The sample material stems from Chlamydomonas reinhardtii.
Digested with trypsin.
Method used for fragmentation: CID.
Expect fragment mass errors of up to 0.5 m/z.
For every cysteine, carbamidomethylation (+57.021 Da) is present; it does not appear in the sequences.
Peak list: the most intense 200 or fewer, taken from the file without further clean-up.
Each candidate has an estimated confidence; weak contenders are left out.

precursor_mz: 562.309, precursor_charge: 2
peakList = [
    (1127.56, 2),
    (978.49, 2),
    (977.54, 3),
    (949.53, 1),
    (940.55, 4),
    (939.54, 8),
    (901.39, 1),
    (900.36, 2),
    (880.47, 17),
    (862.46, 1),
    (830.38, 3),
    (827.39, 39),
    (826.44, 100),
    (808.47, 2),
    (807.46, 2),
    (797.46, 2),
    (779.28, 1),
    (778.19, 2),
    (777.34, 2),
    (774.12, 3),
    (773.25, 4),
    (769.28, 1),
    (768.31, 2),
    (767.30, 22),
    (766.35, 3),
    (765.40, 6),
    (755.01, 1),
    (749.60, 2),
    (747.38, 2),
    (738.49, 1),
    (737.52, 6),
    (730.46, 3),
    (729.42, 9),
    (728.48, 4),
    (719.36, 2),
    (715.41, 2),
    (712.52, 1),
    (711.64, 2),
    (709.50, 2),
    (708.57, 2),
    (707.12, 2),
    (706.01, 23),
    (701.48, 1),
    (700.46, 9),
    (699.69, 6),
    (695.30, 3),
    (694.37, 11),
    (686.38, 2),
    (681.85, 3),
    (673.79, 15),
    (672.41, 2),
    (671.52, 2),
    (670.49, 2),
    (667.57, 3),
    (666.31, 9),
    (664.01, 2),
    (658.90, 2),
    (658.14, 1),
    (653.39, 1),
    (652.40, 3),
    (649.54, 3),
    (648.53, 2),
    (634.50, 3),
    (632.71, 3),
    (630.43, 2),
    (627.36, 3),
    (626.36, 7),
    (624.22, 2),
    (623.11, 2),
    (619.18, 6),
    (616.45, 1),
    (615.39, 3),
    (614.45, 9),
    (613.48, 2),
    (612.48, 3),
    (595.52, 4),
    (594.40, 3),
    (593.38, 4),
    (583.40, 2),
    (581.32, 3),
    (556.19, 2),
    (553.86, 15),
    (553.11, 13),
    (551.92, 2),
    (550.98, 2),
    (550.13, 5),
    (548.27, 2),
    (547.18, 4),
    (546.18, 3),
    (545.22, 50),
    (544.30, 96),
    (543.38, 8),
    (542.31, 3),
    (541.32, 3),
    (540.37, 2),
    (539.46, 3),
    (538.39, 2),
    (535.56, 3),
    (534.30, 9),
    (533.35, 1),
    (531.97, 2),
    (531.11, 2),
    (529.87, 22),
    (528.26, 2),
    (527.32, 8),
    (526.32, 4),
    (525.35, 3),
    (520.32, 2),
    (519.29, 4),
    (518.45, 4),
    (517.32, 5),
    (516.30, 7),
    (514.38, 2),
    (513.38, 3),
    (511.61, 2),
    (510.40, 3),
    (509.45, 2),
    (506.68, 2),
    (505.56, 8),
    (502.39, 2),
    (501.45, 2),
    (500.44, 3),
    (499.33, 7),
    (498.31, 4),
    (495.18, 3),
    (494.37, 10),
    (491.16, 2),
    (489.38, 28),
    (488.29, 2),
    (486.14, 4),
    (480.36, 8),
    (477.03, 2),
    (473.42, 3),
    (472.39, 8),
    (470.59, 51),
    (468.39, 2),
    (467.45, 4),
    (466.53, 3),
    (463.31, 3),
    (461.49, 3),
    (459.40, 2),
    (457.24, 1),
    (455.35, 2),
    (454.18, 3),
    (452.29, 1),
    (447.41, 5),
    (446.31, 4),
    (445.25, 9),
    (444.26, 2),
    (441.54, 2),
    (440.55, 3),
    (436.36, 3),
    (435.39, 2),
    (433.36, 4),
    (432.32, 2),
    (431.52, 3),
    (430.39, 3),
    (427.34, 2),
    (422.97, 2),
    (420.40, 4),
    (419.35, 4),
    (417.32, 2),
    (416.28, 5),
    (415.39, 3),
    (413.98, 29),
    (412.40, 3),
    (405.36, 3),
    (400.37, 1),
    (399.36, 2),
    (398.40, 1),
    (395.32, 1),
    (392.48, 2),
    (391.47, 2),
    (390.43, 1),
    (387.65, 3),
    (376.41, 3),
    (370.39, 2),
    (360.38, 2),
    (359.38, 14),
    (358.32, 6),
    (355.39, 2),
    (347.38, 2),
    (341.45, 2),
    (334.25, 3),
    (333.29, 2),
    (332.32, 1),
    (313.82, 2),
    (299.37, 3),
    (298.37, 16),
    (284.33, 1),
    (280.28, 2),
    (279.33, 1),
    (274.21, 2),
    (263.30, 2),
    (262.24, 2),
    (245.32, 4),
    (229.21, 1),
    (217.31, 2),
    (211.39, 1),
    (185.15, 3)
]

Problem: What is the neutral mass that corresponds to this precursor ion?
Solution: In daltons, 1122.603, from (m/z − 1.00728) × 2.

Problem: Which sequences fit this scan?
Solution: SPLPDAALPSR
Probability correct: 99%

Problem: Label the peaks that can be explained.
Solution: 262.24 [y2 +SR] | 359.38 [y3 +P] | 472.39 [y4 +L] | 543.38 [y5 +A] | 614.45 [y6 +A] | 729.42 [y7 +D] | 826.44 [y8 +P] | 413.98 [y8++] | 939.54 [y9 +L] | 470.59 [y9++] | 185.15 [b2 +SP] | 298.37 [b3 +L] | 510.40 [b5 +PD] | 581.32 [b6 +A] | 652.40 [b7 +A] | 765.40 [b8 +L] | 525.35 [y5-H2O] | 526.32 [y5-NH3] | 280.28 [b3-H2O] | 360.38 [y3 M+1] | 473.42 [y4 M+1] | 615.39 [y6 M+1] | 653.39 [b7 M+1] | 730.46 [y7 M+1] | 766.35 [b8 M+1] | 827.39 [y8 M+1] | 940.55 [y9 M+1]